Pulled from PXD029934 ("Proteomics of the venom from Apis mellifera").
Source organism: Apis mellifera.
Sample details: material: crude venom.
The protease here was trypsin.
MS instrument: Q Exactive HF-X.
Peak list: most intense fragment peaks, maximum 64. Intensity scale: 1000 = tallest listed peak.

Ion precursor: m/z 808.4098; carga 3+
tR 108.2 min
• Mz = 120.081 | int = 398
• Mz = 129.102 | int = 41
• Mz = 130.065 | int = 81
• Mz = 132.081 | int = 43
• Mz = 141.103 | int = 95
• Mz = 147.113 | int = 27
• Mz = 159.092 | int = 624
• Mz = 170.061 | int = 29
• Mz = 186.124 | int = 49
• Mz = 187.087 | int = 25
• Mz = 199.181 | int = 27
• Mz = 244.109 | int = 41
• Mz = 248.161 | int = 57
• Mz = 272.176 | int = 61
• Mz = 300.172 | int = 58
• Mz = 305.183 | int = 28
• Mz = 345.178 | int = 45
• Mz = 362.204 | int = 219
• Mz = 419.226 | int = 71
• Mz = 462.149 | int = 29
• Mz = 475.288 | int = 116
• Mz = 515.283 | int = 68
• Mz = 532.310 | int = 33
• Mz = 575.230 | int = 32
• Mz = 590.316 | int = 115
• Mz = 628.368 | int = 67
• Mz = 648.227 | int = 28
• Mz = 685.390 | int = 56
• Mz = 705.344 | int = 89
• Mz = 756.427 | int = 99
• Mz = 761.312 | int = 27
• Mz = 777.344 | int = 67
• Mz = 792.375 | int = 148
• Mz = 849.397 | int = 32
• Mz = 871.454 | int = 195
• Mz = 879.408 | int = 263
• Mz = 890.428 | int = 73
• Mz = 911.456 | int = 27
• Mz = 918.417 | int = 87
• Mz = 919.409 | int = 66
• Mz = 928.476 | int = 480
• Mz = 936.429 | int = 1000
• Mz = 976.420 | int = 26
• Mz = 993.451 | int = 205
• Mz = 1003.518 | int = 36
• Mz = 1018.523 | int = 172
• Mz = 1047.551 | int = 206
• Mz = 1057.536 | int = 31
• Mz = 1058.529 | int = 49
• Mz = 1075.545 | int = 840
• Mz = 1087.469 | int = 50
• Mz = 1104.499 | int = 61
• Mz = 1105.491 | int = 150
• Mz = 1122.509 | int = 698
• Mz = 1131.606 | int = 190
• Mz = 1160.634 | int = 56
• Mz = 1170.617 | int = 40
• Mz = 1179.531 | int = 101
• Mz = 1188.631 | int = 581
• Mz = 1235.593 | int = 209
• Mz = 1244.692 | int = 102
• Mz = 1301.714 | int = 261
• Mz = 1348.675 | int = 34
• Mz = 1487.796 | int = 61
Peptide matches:
1. K[Carbamidomethyl]ITDLGADGFIIWGSSDDINTK	possible, 55%
2. [Carbamidomethyl]-KITDLGADGFIIWGSSDDINTK	unlikely, 25%
3. KITD[Carbamidomethyl]LGADGFIIWGSSDDINTK	unlikely, 10%
Explained peaks, assuming the first: Imm-F = 120.081 | y1-H2O = 129.102 | b2-H2O²⁺ = 141.103 | y1 = 147.113 | Imm-W = 159.092 | int(WG) = 244.109 | y2 = 248.161 | int(IW-CO) = 272.176 | int(IW) = 300.172 | y3-NH3 = 345.178 | y3 = 362.204 | y4 = 475.288 | b4 = 515.283 | y5 = 590.316 | b5 = 628.368 | b6 = 685.390 | y6 = 705.344 | b7 = 756.427 | y7 = 792.375 | b8 = 871.454 | y8 = 879.408 | b9-NH3 = 911.456 | y9-H2O = 918.417 | y9-NH3 = 919.409 | b9 = 928.476 | y9 = 936.429 | a10 = 1047.551 | b10-H2O = 1057.536 | b10 = 1075.545 | y10-H2O = 1104.499 | y10-NH3 = 1105.491 | y10 = 1122.509 | a11 = 1160.634 | b11-H2O = 1170.617 | b11 = 1188.631 | y11 = 1235.593 | b12 = 1301.714 | y12 = 1348.675 | b13 = 1487.796